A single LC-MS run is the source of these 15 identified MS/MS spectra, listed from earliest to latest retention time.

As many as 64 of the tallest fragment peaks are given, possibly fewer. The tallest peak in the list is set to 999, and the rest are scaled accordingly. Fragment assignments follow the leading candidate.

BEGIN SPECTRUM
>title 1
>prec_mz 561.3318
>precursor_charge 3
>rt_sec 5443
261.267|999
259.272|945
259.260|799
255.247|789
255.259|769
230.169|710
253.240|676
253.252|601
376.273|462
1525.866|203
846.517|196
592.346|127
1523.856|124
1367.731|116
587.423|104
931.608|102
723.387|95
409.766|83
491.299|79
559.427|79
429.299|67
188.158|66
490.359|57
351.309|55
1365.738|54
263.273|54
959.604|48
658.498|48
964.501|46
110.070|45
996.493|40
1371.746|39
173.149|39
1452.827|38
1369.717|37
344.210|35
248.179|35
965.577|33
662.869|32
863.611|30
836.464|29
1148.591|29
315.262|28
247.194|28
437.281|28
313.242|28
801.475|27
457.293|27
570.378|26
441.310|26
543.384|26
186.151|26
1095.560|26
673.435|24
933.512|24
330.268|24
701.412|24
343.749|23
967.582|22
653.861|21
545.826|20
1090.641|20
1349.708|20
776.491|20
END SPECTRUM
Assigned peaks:
y1 +K[TMT6plex]	376.27
y2 +D	491.30
y3 +T	592.35
y4 +M	723.39
y5 +L	836.46
y6 +C[Carbamidomethyl]	996.49
y7 +V	1095.56
b1 +[TMT6plex]-K[TMT6plex]	587.42
b2 2+ +V	343.75
b3 +C[Carbamidomethyl]	846.52
b4 +L	959.60
b5 +M	1090.64
b5 2+	545.83
b7 2+ +TD	653.86
a1	559.43
a2	658.50
a4	931.61
intact tag	230.17
ID: [TMT6plex]-K[TMT6plex]VC[Carbamidomethyl]LMTDK[TMT6plex], probability 90%
From protein: Hydroxyacid-oxoacid transhydrogenase (MGAL_10B011767, A0A8B6DRB8); Neutral mass: 1680.974 Da; Order taken from the database: none

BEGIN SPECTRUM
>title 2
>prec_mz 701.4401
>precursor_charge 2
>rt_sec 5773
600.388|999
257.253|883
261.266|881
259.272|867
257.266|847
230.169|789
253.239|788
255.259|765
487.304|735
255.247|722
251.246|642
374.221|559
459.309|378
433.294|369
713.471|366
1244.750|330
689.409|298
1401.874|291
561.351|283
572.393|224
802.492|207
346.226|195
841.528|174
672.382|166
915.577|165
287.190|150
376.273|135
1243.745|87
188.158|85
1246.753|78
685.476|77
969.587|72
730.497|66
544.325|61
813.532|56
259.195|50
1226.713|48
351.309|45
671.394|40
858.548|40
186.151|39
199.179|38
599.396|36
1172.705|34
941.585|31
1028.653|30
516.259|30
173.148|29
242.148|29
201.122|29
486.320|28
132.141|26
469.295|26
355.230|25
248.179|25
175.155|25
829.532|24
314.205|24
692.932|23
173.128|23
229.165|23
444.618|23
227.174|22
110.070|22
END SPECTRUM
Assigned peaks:
y1 +K[TMT6plex]	376.27
y2 +G	433.29
y3 +Q	561.35
y4 +Q	689.41
y5 +I	802.49
y6 +L	915.58
y7 +I	1028.65
b1 +[TMT6plex]-G	287.19
b2 +S	374.22
b3 +I	487.30
b4 +L	600.39
b5 +I	713.47
b6 +Q	841.53
b7 +Q	969.59
y3-NH3	544.33
y4-H2O	671.39
y4-NH3	672.38
b3-H2O	469.30
a1	259.20
a2	346.23
a3	459.31
a4	572.39
a5	685.48
a6	813.53
a7	941.59
precursor-NH3 2+	692.93
precursor	1401.87
SIL internal	314.21
LIQ internal	355.23
intact tag	230.17
ID: [TMT6plex]-GSILIQQGK[TMT6plex], probability 99%
From protein: Mitochondrial import receptor subunit TOM70 (MGAL_10B059104, A0A8B6EBS0); Neutral mass: 1400.866 Da; Order taken from the database: none

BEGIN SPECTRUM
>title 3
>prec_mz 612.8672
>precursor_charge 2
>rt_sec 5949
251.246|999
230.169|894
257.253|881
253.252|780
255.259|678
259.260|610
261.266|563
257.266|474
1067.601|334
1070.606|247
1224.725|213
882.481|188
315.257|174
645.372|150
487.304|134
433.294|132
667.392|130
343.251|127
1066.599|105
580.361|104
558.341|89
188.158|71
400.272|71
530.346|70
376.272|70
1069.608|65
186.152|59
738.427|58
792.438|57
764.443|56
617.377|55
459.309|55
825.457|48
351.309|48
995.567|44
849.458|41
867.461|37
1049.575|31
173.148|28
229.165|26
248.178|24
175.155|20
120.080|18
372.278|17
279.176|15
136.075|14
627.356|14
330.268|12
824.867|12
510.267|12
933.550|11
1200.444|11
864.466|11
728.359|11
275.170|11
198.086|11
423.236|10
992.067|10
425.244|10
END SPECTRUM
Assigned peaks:
y1 +K[TMT6plex]	376.27
y2 +G	433.29
y3 +F	580.36
y4 +S	667.39
y5 +A	738.43
y6 +S	825.46
y7 +G	882.48
b1 +[TMT6plex]-L	343.25
b2 +G	400.27
b3 +S	487.30
b4 +A	558.34
b5 +S	645.37
b6 +F	792.44
b7 +G	849.46
y7-H2O	864.47
b5-H2O	627.36
a1	315.26
a2	372.28
a3	459.31
a4	530.35
a5	617.38
a6	764.44
precursor	1224.73
imm(F)	120.08
intact tag	230.17
ID: [TMT6plex]-LGSASFGK[TMT6plex], probability 99%
From protein: Obscurin-RhoGEF (MGAL_10B050380, A0A8B6D3Z8); Neutral mass: 1223.720 Da; Order taken from the database: none

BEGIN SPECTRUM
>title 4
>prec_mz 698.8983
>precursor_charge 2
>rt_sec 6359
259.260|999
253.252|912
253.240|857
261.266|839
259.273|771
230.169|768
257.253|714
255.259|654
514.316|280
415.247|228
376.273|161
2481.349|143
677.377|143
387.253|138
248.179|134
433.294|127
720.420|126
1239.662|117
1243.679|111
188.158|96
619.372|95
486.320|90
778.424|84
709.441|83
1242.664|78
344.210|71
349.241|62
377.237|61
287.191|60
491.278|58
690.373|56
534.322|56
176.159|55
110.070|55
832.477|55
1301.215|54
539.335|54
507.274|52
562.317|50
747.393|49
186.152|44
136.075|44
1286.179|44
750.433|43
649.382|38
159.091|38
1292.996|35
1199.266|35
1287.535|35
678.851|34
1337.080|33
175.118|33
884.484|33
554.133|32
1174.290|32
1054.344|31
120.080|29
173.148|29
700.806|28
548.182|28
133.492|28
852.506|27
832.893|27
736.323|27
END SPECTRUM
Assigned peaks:
y1 +K[TMT6plex]	376.27
y2 +G	433.29
y3 +W	619.37
y4 +T	720.42
b1 +[TMT6plex]-G	287.19
b2 +G	344.21
b3 +A	415.25
b4 +V	514.32
b5 +Y	677.38
b6 +T	778.42
a3	387.25
a4	486.32
a5	649.38
a6	750.43
imm(Y)	136.08
imm(W)	159.09
intact tag	230.17
ID: [TMT6plex]-GGAVYTWGK[TMT6plex], probability 99%
From protein: HECT-type E3 ubiquitin transferase (MGAL_10B082142, A0A8B6HII5); Neutral mass: 1395.782 Da; Order taken from the database: none

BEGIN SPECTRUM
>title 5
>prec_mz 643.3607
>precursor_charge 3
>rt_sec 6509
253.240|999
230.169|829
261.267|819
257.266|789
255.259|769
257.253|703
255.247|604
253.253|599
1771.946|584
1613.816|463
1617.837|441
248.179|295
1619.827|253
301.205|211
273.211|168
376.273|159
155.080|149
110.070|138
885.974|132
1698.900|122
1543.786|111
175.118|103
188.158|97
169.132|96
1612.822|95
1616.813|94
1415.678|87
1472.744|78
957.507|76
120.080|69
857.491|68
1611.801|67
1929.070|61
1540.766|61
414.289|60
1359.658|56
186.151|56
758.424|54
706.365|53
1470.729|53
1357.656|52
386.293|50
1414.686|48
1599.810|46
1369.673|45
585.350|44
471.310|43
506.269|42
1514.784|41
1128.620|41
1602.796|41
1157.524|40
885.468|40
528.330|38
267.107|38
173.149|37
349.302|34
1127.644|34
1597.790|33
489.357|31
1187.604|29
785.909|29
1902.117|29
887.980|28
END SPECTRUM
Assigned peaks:
y1 +K[TMT6plex]	376.27
y12	1514.78
b1 +[TMT6plex]-A	301.21
b2 +L	414.29
b3 +N	528.33
b4 +G	585.35
a1	273.21
a2	386.29
imm(H)	110.07
intact tag	230.17
ID: [TMT6plex]-ALNGTVETHTIDAK[TMT6plex], probability 90%
Neutral mass: 1927.060 Da; Order taken from the database: T5-A13

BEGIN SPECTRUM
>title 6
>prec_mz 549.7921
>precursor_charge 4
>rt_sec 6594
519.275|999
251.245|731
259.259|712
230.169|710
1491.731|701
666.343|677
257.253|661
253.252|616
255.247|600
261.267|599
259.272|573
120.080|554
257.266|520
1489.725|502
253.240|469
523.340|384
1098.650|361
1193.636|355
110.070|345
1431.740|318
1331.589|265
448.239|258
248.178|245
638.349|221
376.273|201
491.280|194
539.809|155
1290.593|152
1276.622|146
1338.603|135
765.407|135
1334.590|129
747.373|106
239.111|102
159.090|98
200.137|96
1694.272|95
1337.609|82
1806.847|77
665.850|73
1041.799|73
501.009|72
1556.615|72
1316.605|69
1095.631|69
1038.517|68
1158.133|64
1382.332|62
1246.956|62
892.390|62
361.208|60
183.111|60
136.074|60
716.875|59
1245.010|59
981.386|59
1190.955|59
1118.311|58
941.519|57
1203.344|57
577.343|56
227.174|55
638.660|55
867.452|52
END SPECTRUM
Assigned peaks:
y1 +K[TMT6plex]	376.27
y2 +F	523.34
y7 2+	539.81
y8 +D	1193.64
y9 2+ +H	665.85
y10 +T	1431.74
b1 +[TMT6plex]-M	361.21
b2 +S	448.24
b3 +A	519.28
b4 +F	666.34
b5 +V	765.41
a3	491.28
a4	638.35
imm(H)	110.07
imm(F)	120.08
intact tag	230.17
ID: [TMT6plex]-MSAFVTHDGNLRDFK[TMT6plex], probability 99%
Neutral mass: 2195.139 Da; Order taken from the database: G9-D13

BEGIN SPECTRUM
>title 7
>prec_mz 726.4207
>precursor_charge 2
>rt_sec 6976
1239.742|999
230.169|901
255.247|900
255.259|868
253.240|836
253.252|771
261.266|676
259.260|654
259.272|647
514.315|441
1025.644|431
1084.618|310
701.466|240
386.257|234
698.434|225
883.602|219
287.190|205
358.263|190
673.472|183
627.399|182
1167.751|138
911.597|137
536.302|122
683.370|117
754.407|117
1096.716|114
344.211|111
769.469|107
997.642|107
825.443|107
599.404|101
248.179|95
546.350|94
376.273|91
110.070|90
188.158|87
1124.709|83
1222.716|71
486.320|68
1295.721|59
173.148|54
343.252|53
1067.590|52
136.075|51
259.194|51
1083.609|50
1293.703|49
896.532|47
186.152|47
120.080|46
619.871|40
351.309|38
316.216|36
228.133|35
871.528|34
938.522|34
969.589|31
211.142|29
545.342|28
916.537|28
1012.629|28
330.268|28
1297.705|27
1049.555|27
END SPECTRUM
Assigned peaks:
y1 +K[TMT6plex]	376.27
y2 +C[Carbamidomethyl]	536.30
y3 +F	683.37
y4 +A	754.41
y5 +A	825.44
y6 +I	938.52
b1 +[TMT6plex]-G	287.19
b2 +V	386.26
b3 +Q	514.32
b4 +I	627.40
b5 +A	698.43
b6 +A	769.47
b7 +F	916.54
y7-NH3	1049.56
a1	259.19
a2	358.26
a3	486.32
a4	599.40
imm(F)	120.08
intact tag	230.17
ID: [TMT6plex]-GVQIAAFC[Carbamidomethyl]K[TMT6plex], probability 99%
From protein: Large ribosomal subunit protein uL11m (MGAL_10B067664, A0A8B6E872); Neutral mass: 1450.827 Da; Order taken from the database: none

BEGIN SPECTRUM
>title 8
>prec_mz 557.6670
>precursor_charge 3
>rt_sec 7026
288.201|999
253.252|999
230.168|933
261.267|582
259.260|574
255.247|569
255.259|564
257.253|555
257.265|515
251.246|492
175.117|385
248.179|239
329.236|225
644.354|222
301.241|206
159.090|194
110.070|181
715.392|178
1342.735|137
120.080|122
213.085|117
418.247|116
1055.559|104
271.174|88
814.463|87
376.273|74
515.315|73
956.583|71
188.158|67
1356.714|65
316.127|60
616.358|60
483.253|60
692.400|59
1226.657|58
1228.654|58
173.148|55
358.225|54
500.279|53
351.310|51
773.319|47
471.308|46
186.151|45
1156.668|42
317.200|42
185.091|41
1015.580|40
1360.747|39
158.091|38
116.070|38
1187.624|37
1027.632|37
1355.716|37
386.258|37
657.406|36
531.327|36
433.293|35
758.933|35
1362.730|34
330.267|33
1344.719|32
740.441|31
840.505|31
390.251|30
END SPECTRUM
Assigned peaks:
y1 +R	175.12
y2 +L	288.20
y4 +PD	500.28
y7 +AVK[TMT6plex]	1027.63
b1 +[TMT6plex]-V	329.24
b2 +W	515.32
b3 +E	644.35
b4 +A	715.39
b5 +V	814.46
b8 2+ +K[TMT6plex]PD	692.40
y1-NH3	158.09
y2-NH3	271.17
y4-NH3	483.25
y5-NH3	840.51
a1	301.24
a3	616.36
EAVK[TMT6plex] internal	657.41
imm(W)	159.09
intact tag	230.17
ID: [TMT6plex]-VWEAVK[TMT6plex]PDLR, probability 99%
From protein: Aminoacyl tRNA synthase complex-interacting multifunctional protein 1 (MGAL_10B085889, A0A8B6ECU5); Neutral mass: 1669.979 Da; Order taken from the database: P7-D8

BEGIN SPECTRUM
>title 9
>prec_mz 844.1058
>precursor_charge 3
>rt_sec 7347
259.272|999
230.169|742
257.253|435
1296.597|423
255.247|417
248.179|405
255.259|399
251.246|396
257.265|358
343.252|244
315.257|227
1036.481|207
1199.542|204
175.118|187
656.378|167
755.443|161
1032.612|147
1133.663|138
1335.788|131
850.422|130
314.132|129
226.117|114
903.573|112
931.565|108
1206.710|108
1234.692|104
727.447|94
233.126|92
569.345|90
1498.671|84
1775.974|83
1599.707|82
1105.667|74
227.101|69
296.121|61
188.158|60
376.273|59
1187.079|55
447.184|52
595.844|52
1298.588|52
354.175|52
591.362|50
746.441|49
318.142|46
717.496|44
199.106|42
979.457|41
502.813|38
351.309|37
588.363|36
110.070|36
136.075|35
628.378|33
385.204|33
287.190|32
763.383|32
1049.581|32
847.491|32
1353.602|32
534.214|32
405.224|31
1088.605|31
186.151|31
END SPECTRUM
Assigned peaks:
y1 +R	175.12
y3 +MV	405.22
y6 +NLM	763.38
y7 +S	850.42
y8 +E	979.46
y9 +G	1036.48
y10 +Y	1199.54
y11 +P	1296.60
y13 +TT	1498.67
b1 +[TMT6plex]-G	287.19
b4 +K[TMT6plex]TW	931.57
b5 +T	1032.61
b6 +T	1133.66
b7 +T	1234.69
a3	717.50
a4	903.57
a6	1105.67
a7	1206.71
imm(Y)	136.08
intact tag	230.17
ID: [TMT6plex]-GK[TMT6plex]TWTTTPYGESNLMMVR, probability 99%
Neutral mass: 2529.296 Da; Order taken from the database: K2-W4, N13-M15, M16-V17

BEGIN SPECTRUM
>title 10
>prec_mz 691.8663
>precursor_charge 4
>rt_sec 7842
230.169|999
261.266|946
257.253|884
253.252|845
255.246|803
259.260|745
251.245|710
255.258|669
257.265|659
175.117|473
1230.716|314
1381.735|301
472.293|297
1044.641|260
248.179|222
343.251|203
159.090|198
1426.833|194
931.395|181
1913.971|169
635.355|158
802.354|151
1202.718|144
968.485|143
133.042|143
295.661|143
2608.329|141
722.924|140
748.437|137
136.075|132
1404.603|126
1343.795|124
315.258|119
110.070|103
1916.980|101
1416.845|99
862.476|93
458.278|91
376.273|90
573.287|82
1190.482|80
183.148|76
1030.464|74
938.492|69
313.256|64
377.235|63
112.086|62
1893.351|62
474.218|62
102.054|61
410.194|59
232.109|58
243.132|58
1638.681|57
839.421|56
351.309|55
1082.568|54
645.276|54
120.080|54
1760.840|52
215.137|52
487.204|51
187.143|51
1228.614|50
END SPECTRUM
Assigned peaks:
y1 +R	175.12
y4 2+ +VC[Carbamidomethyl]R	295.66
y6 2+ +ND	410.19
b1 +[TMT6plex]-I	343.25
b2 +E	472.29
b6	1044.64
b7 +W	1230.72
b8 +L	1343.80
b9 2+ +T	722.92
y3-NH3	474.22
y4-NH3	573.29
y6-NH3	802.35
y7-NH3	931.40
y8-NH3	1030.46
b9-H2O	1426.83
a1	315.26
a7	1202.72
imm(E)	102.05
imm(R-NH3)	112.09
imm(C(cam))	133.04
imm(W)	159.09
intact tag	230.17
ID: [TMT6plex]-IETGK[TMT6plex]GWLTLC[Carbamidomethyl]VENDVC[Carbamidomethyl]RR, probability 99%
From protein: Uncharacterized protein (MGAL_10B007170, A0A8B6D801); Neutral mass: 2763.436 Da; Order taken from the database: T3-G6, L10-E13, N14-D15, V16-R18

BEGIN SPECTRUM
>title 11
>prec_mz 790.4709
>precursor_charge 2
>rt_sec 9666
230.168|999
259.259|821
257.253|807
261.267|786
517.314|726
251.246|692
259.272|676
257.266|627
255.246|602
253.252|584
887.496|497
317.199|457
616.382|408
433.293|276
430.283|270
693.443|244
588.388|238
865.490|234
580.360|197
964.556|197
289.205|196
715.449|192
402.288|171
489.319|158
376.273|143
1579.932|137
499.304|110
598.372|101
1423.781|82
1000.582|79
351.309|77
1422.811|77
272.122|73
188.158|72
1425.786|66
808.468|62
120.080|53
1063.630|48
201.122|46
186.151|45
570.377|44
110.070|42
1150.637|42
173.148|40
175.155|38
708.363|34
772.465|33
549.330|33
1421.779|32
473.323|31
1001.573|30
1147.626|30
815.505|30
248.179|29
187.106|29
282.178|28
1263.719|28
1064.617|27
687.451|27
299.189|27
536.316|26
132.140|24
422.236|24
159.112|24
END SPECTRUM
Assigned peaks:
y1 +K[TMT6plex]	376.27
y2 +G	433.29
y3 +F	580.36
y4 +L	693.44
y5 +D	808.47
y6 +G	865.49
y7 +V	964.56
y8 +V	1063.63
b1 +[TMT6plex]-S	317.20
b2 +L	430.28
b3 +S	517.31
b4 +V	616.38
b5 +V	715.45
b6 +G	772.47
b7 +D	887.50
b8 +L	1000.58
b3-H2O	499.30
b4-H2O	598.37
a1	289.21
a2	402.29
a3	489.32
a4	588.39
a5	687.45
precursor	1579.93
VGD internal	272.12
imm(F)	120.08
intact tag	230.17
ID: [TMT6plex]-SLSVVGDLFGK[TMT6plex], probability 99%
From protein: Uncharacterized protein (MGAL_10B076943, A0A8B6DNQ8); Neutral mass: 1578.927 Da; Order taken from the database: none

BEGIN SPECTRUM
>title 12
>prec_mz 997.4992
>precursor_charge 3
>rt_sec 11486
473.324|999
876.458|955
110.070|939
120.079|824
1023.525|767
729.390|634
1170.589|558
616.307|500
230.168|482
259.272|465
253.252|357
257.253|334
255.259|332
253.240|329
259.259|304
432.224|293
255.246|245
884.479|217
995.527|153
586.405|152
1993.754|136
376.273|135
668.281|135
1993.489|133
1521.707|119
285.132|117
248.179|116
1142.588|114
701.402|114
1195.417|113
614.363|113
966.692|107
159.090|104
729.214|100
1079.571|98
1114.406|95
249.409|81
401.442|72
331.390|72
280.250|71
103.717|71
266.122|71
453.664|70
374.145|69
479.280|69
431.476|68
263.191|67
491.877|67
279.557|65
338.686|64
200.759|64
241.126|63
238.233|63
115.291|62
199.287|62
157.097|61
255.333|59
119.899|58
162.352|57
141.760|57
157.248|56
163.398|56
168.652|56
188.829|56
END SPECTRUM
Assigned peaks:
y1 +K[TMT6plex]	376.27
y2 +P	473.32
y3 +L	586.41
b3 +[TMT6plex]-EQE	616.31
b4 +L	729.39
b5 +F	876.46
b6 +F	1023.53
b7 +F	1170.59
a6	995.53
FH internal	285.13
imm(H)	110.07
imm(F)	120.08
imm(W)	159.09
intact tag	230.17
ID: [TMT6plex]-EQELFFFHEWSPGSC[Carbamidomethyl]FFLPK[TMT6plex], probability 90%
From protein: threonine--tRNA ligase (MGAL_10B042601, A0A8B6C556); Neutral mass: 2989.476 Da; Order taken from the database: E1-E3, H8-F17

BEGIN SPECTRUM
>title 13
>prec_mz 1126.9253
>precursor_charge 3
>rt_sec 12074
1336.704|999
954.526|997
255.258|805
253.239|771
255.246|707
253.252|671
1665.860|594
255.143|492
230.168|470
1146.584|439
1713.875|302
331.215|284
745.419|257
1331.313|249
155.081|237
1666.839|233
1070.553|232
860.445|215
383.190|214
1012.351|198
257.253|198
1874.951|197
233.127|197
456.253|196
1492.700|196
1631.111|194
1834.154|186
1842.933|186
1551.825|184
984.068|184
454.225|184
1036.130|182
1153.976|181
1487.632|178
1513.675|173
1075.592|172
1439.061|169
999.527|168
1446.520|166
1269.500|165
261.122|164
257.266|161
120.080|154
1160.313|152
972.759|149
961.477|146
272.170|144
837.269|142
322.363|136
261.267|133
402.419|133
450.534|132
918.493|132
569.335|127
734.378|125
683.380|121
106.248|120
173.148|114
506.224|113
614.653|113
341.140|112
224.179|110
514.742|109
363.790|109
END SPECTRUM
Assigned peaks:
y2 +PR	272.17
y4 +PS	456.25
y5 +L	569.34
y6 +N	683.38
y9 +AIS	954.53
y13	1336.70
y16 +YLT	1713.88
y17 +E	1842.93
b1 +[TMT6plex]-T	331.22
b5	745.42
b6 +D	860.45
b12	1665.86
b16 2+	1070.55
y2-NH3	255.14
b7-NH3	999.53
b8-NH3	1146.58
PGLD internal	383.19
PGLDA internal	454.23
imm(F)	120.08
intact tag	230.17
ID: [TMT6plex]-TVSIDDRFPYLEYLTPGLDAISNLPSPR, probability 90%
From protein: Sulfotransferase domain-containing protein (MGAL_10B054667, A0A8B6D0X7); Neutral mass: 3377.754 Da; Order taken from the database: V2-D5, R7-L11, Y13-T15, G17-D19, A20-S22, P25-S26, P27-R28

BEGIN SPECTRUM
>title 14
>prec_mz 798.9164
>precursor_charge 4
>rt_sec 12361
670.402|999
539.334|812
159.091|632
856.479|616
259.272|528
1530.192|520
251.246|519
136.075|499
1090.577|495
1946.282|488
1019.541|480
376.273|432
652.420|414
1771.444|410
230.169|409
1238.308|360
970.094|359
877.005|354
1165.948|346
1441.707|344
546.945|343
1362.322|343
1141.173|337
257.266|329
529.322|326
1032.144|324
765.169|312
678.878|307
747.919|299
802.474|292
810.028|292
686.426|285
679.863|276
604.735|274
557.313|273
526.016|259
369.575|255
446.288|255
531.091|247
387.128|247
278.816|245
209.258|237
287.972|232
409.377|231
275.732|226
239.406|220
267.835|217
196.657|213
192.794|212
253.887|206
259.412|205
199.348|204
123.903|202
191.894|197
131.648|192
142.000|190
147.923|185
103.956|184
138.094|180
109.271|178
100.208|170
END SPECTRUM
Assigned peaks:
y1 +K[TMT6plex]	376.27
y2 +Y	539.33
y3 +L	652.42
b4	670.40
b5 +W	856.48
b6 +Y	1019.54
b7 +A	1090.58
a3	529.32
imm(Y)	136.08
imm(W)	159.09
intact tag	230.17
ID: [TMT6plex]-AQQLWYAIIESQTETGTPYMLYK[TMT6plex], probability 90%
Neutral mass: 3191.636 Da; Order taken from the database: A1-L4, I8-M20

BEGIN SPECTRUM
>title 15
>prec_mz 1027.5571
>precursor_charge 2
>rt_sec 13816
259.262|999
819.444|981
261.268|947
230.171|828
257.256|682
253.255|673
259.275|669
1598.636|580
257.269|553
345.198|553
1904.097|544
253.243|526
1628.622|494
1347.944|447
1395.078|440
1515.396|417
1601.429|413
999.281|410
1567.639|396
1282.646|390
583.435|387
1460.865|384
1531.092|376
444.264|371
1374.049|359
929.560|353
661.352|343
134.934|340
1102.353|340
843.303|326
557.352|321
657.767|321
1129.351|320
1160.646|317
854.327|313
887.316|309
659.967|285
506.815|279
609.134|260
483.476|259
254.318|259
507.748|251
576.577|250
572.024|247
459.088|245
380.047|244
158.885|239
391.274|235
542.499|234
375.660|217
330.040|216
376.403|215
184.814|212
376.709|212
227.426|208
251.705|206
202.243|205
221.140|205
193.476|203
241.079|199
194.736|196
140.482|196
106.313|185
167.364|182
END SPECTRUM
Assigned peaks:
b1 +[TMT6plex]-D	345.20
b2 +V	444.26
b3 +I	557.35
b5 +FD	819.44
b8 +VLE	1160.65
intact tag	230.17
ID: [TMT6plex]-DVIFDVLEAMAMNK[TMT6plex], probability 85%; else something unlisted, probability 15%
From protein: beta-N-acetylhexosaminidase (MGAL_10B014760, A0A8B6EN05); Neutral mass: 2053.100 Da; Order taken from the database: F4-D5, V6-E8, A9-K14

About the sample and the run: Species of origin: Mytilus galloprovincialis. The sample: material: oocytes; multiplexed conditions: seawater control, DMSO 1.5 M, ethylene glycol 1.5 M, each cryoprotectant with flash freezing or monitored slow freezing; fraction: 7. Digestion was done with trypsin. The peptides were measured on LTQ Orbitrap Elite.